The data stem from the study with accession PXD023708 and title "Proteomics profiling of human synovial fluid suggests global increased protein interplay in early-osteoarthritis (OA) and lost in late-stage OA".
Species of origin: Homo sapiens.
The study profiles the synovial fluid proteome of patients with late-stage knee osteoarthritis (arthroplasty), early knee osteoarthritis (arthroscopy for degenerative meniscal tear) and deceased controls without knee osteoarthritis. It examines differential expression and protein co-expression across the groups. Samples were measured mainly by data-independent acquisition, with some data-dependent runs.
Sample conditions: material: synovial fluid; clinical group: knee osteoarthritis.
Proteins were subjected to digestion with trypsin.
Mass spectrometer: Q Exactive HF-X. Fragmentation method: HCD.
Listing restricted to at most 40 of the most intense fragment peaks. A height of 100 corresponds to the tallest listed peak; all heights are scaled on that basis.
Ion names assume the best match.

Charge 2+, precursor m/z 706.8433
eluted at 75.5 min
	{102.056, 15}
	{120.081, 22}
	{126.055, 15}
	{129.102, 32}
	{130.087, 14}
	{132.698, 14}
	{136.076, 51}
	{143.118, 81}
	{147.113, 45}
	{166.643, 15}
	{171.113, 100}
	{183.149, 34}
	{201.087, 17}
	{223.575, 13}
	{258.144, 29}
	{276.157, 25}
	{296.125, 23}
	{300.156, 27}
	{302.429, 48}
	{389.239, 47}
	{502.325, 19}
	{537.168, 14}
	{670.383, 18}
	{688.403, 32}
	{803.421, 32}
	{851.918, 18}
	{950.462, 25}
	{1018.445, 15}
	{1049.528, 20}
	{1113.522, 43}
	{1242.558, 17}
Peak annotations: 147.113 (y_1 +K) | 276.157 (y_2 +E) | 389.239 (y_3 +L) | 502.325 (y_4 +I) | 688.403 (y_5 +W) | 803.421 (y_6 +D) | 950.462 (y_7 +M[+15.9949]) | 1113.522 (y_8 +Y) | 1242.558 (y_9 +E) | 171.113 (b_2 +VA) | 300.156 (b_3 +E) | 129.102 (y_1-H2O) | 130.087 (y_1-NH3) | 258.144 (y_2-H2O) | 670.383 (y_5-H2O) | 1049.528 (y_8-CH4SO) | 143.118 (a_2) | 201.087 (AE internal) | 102.056 (imm. E) | 136.076 (imm. Y)
Top candidate: VAEYM[+15.9949]DWILEK, probability 99%
PTMs: oxidation on M5 | Share of listed intensity explained: 75% | Backbone bonds with an ion: 9 of 10 | Protein: Plasma kallikrein (KLKB1, P03952) | Organism: Homo sapiens | Measured neutral mass: 1411.672 Da | Order not shown by the fragments: V1-A2